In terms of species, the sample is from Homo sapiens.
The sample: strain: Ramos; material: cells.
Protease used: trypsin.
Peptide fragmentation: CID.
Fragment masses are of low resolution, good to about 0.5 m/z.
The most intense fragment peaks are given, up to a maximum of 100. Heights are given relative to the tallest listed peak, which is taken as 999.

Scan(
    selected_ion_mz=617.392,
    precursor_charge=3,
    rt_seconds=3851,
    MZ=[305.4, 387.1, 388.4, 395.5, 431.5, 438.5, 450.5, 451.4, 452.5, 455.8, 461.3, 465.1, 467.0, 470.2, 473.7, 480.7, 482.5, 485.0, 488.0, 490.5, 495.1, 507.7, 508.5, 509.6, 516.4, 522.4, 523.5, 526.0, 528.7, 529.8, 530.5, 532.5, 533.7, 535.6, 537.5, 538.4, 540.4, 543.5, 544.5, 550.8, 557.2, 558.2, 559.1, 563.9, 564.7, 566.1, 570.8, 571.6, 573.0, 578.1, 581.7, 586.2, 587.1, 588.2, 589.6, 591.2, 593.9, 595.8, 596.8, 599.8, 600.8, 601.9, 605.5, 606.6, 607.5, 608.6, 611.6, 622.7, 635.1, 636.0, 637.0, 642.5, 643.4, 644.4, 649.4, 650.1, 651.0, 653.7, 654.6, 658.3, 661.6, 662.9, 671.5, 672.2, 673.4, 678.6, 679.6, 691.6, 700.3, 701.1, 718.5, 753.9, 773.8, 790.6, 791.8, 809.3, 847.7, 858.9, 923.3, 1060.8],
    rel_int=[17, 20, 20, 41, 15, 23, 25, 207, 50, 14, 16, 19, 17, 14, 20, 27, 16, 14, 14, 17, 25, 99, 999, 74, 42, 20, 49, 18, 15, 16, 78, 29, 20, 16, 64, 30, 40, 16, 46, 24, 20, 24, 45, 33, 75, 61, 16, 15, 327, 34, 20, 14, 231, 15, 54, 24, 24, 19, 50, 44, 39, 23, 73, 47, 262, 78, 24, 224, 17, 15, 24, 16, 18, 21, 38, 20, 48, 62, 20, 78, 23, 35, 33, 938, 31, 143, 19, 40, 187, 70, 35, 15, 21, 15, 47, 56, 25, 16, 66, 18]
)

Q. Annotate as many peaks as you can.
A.
* 508.5 = y2
* 672.2 = b10++
* 573.0 = y8-H2O++
* 607.5 = y3
* 587.1 = b8++
* 622.7 = b9++
* 451.4 = y1
* 700.3 = b11++
* 678.6 = y4
* 608.6 = y3 iso1
* 509.6 = y2 iso1
* 452.5 = y1 iso1
* 791.8 = y5
* 847.7 = y10++
* 679.6 = y4 iso1

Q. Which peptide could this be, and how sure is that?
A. VGVK(tmtpro)EELLAVGK(tmtpro) (99%)